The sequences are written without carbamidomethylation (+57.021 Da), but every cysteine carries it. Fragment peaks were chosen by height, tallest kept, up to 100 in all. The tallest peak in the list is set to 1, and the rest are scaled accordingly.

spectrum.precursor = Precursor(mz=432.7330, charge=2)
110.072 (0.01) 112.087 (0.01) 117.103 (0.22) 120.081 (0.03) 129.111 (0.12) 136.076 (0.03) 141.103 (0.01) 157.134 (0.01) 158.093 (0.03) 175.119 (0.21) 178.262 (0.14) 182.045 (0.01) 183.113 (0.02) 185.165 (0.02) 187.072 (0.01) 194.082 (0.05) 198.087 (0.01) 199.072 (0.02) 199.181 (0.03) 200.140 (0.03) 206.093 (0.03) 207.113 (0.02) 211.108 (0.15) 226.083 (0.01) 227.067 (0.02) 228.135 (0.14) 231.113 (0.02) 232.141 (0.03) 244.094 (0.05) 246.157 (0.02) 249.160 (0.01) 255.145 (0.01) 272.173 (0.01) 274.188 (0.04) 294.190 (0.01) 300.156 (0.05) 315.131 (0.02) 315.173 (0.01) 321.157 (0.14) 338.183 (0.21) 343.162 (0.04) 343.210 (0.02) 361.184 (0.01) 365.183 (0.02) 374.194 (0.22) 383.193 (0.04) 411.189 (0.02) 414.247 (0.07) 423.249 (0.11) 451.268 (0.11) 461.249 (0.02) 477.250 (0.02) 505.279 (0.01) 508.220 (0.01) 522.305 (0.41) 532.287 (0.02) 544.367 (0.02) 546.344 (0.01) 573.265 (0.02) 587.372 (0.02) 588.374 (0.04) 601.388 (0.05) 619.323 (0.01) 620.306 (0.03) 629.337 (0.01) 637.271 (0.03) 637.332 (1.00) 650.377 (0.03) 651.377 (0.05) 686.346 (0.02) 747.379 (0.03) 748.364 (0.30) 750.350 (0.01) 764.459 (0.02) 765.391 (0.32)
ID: VQDAIYR
Assignment confidence: 99%
Modified residues: none
Chemical formula: C38H61N11O12
Matched intensity: 68%
Bond coverage: 6 of 6
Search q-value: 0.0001
Species: Rhizobium etli
Ions assigned: y1 at 175.119, y2 at 338.183, y3 at 451.268, y4 at 522.305, y5 at 637.332, y6 at 765.391, b2 at 228.135, b3 at 343.162, y1-NH3 at 158.093, y2-NH3 at 321.157, y4-NH3 at 505.279, y5-H2O at 619.323, y5-NH3 at 620.306, y6-H2O at 747.379, y6-NH3 at 748.364, y6-H2O++ at 374.194, b2-NH3 at 211.108, a2 at 200.140, internal-DA at 187.072, internal-QD at 244.094, internal-DAI at 300.156, internal-QDA at 315.131, immonium R-NH3 at 112.087, immonium Y at 136.076

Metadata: This sample is of Rhizobium etli CFN 42 origin. Sample details: strain: CFN42; material: free-living cells; setting: free-living culture; time: 6 h growth; medium: minimal medium with ammonium chloride and succinate. enzyme=trypsin. Fragmentation by HCD; spectra measured on LTQ.